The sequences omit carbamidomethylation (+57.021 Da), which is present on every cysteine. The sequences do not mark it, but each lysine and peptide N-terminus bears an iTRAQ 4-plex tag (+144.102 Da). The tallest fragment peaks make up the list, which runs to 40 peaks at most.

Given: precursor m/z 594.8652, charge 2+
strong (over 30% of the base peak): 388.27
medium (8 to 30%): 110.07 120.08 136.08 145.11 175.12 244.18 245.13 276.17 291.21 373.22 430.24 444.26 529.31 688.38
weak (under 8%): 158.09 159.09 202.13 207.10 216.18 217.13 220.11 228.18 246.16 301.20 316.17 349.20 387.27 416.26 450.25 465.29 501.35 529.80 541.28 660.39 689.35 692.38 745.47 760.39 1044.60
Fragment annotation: 120.08 (F immonium) | 145.11 (whole tag) | 216.18 (a1) | 217.13 (internal PF-28) | 244.18 (b1) | 245.13 (internal PF) | 291.21 (y1) | 316.17 (internal APF) | 373.22 (b2) | 388.27 (y2) | 416.26 (a3) | 444.26 (b3) | 501.35 (y3) | 660.39 (a5) | 688.38 (b5) | 745.47 (y5)
Suggested sequence: VEAPFIPK, probability 99%
Molecular formula: C52[13C]6H93N11[15N]2O13
Backbone bonds with an ion: 6 of 7
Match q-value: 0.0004
Order taken from the database: P4-F5

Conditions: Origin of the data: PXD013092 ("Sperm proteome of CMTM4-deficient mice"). The sample analysed here came from Mus musculus. The protein sample was treated with trypsin for digestion. The instrument in this experiment was Q Exactive.